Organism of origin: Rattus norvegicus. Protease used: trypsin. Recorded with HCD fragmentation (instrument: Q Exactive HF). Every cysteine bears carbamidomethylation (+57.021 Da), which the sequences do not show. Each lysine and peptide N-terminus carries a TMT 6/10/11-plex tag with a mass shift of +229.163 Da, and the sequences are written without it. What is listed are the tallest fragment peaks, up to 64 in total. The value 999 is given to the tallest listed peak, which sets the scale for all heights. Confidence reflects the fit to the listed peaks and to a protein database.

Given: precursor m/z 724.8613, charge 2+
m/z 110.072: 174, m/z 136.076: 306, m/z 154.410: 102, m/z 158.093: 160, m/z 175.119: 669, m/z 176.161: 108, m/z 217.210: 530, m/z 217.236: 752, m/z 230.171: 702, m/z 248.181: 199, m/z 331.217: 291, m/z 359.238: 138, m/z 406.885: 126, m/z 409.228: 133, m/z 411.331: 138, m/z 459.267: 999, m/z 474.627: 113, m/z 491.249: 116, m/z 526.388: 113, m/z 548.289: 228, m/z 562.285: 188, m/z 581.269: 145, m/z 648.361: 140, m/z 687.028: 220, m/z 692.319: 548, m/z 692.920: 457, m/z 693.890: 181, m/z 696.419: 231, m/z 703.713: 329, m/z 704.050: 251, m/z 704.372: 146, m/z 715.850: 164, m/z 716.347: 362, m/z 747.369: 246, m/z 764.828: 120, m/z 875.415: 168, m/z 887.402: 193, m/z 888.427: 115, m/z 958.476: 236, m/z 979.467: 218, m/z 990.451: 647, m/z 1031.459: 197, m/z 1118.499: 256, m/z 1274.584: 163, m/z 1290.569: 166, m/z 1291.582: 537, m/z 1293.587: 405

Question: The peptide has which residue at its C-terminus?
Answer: R, arginine.

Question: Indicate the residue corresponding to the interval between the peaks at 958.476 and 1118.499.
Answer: With a residue mass of 160.031, cysteine (C) with carbamidomethylation matches the gap of 160.023.

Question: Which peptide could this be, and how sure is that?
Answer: TCAGQQDNGIR
Conf.: 0.99
Lower-ranked matches: n/a

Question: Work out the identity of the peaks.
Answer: y1-NH3 = 158.093, y1 = 175.119, intact tag = 230.171, b1 = 331.217, y4 = 459.267, b2 = 491.249, b3 = 562.285, parent-H2O++ = 715.850, parent-NH3++ = 716.347, b5 = 747.369, y9 = 958.476, b7 = 990.451, y10 = 1118.499